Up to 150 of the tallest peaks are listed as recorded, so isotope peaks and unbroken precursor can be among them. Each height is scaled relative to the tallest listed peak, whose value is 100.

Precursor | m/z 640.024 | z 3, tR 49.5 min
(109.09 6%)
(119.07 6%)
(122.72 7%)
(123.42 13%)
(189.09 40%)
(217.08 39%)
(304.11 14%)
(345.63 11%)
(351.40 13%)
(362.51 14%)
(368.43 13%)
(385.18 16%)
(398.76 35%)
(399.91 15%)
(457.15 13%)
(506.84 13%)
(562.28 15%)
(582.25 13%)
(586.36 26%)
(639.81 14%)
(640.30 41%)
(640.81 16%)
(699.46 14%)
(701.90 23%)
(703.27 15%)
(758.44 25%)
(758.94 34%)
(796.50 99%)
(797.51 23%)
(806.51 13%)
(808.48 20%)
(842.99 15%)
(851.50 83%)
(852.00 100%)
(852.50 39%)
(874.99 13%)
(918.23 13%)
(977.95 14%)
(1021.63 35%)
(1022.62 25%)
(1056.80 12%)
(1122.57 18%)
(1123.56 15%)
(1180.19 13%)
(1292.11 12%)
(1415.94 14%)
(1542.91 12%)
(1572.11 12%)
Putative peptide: SESVLLHMPQPLNLALR
Confidence: 0.99
Intensity explained: 61%
Bond coverage: 8 of 16
Peaks accounted for:
852.00	y15²⁺ isotope
796.50	y7
851.50	y15²⁺
189.09	a2
852.50	y15²⁺ 2nd isotope
217.08	b2
1021.63	y9
398.76	y7²⁺
758.94	y13²⁺ isotope
586.36	y5
758.44	y13²⁺
797.51	y7 isotope
701.90	y12²⁺
1122.57	b10
385.18	b4-H2O
842.99	y15-NH3²⁺
699.46	y6
304.11	b3

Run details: Sample conditions: run type: standard. How were the ions fragmented? By HCD. No biological sample was used; the peptides were synthesised.